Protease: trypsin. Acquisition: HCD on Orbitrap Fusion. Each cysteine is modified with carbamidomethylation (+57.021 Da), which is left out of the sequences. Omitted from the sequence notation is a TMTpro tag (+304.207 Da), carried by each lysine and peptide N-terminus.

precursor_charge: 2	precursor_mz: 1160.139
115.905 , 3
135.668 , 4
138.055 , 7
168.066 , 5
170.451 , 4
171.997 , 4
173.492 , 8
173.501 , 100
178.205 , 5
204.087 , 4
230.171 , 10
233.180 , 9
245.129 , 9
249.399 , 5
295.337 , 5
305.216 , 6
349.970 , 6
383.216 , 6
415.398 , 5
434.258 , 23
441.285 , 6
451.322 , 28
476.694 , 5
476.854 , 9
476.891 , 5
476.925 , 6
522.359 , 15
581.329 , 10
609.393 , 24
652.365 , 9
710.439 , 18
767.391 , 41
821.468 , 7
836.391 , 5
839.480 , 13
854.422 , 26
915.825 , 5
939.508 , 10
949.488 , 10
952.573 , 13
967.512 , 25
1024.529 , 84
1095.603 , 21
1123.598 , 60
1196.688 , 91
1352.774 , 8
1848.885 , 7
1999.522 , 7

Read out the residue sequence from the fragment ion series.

Taking the precursor at m/z 1160.139 with its charge of 2+, we get a neutral mass of 2318.263 Da.

y series (read from the C-terminus; start 19.018, water plus a proton):
y1 451.322: +432.304 = K(+304.21)
y2 522.359: +71.037 = A
y3 609.393: +87.034 = S
y4 710.439: +101.046 = T
y5 839.480: +129.041 = E
y6 952.573: +113.093 = L/I
y8 1196.688: +244.115 = a gap consistent with F + P, or L/I + M
y ion 1352.774: +156.086 = a gap consistent with R, or G + V
Difference between MH+ and the last y ion: 966.50 = a gap (residues unknown)

Start at 1.007 (a proton) and follow the b series from the N-terminus:
b1 434.258: +433.251 = E with the terminal +304.21
b2 581.329: +147.071 = F
b3 652.365: +71.036 = A
b4 767.391: +115.026 = D
b5 854.422: +87.031 = S
b6 967.512: +113.090 = L/I
b7 1024.529: +57.017 = G
b8 1123.598: +99.069 = V

Sequence with mass gaps: EFADSLGV[gap 244.115]LETSAK. Any L could be I.

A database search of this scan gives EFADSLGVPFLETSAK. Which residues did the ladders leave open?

244.115 = PF (calculated 244.121)
Calculated mass 2318.266 Da; observed 2318.263 Da.

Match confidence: confident, 99%
Peak assignments: int. PF (245.129) | whole tag (305.216) | b_1 (434.258) | y_1 (451.322) | y_2 (522.359) | b_2 (581.329) | y_3 (609.393) | b_3 (652.365) | y_4 (710.439) | b_4 (767.391) | y_5-18 (821.468) | y_5 (839.480) | b_5 (854.422) | a_6 (939.508) | b_6-18 (949.488) | y_6 (952.573) | b_6 (967.512) | b_7 (1024.529) | a_8 (1095.603) | b_8 (1123.598) | y_8 (1196.688) | y_10 (1352.774)